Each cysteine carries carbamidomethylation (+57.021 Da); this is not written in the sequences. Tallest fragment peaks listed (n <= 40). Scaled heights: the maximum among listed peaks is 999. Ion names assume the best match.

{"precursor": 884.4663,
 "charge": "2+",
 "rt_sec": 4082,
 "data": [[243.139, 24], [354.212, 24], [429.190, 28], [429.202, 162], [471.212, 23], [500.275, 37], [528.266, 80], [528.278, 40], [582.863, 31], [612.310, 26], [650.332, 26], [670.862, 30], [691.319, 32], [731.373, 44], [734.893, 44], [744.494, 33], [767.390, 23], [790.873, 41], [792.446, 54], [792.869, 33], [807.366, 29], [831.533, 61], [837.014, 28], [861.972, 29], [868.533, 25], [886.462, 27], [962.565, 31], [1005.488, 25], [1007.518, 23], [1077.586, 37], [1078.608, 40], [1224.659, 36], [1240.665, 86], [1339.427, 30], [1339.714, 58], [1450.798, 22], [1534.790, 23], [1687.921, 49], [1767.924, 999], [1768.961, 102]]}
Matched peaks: 744.494 -> y7, 831.533 -> y8, 962.565 -> y9, 1077.586 -> y10, 1240.665 -> y11, 1339.714 -> y12, 734.893 -> y13++, 429.202 -> b4, 528.266 -> b5, 691.319 -> b6, 1534.790 -> b14, 612.310 -> y11-NH3++, 1767.924 -> precursor
Sequence: ADIEVYDMSGKLVISK, 99%
Monoisotopic mass: 1766.9124 Da
Precursor error: +3.2 ppm
Measured neutral mass: 1766.918 Da

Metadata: The sample under study is from Chryseobacterium nematophagum. Protein cleavage by trypsin. The peptides were measured on timsTOF HT.